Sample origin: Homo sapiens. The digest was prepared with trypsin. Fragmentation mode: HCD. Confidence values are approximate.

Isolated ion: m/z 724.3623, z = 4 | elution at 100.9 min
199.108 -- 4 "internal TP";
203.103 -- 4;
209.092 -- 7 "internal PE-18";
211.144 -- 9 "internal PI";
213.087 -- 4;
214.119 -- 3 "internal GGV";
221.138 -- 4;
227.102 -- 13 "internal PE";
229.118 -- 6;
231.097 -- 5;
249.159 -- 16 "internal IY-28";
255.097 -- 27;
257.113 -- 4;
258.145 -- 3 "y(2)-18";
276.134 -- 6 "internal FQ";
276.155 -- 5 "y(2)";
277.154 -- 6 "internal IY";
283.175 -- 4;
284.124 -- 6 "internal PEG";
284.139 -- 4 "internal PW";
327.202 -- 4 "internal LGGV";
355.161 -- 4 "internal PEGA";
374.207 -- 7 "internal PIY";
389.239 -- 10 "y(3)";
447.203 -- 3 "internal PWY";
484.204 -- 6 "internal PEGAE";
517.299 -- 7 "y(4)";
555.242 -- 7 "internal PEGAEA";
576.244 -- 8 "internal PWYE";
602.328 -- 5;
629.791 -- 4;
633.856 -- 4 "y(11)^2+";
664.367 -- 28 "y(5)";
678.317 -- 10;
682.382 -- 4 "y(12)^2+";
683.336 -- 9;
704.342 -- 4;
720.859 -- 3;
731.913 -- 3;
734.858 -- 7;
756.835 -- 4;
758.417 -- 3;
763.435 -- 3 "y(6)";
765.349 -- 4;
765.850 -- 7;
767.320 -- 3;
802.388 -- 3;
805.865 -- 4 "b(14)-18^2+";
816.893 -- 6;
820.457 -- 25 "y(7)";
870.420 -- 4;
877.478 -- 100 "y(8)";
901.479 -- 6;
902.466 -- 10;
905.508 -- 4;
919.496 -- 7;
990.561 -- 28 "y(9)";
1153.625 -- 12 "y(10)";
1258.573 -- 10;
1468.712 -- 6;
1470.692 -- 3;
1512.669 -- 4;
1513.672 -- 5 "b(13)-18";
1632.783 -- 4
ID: [+43.0058]-ETPEGAEAKPWYEPIYLGGVFQLEK
Certainty: 70%
Could also be: ETPEGAEAK[+43.0058]PWYEPIYLGGVFQLEK - 20%
These differ only in where the modification sits.
Source protein: Tumor necrosis factor (TNF, P01375)
Residues: 180-204
Organism: Homo sapiens
Neutral mass: 2893.420 Da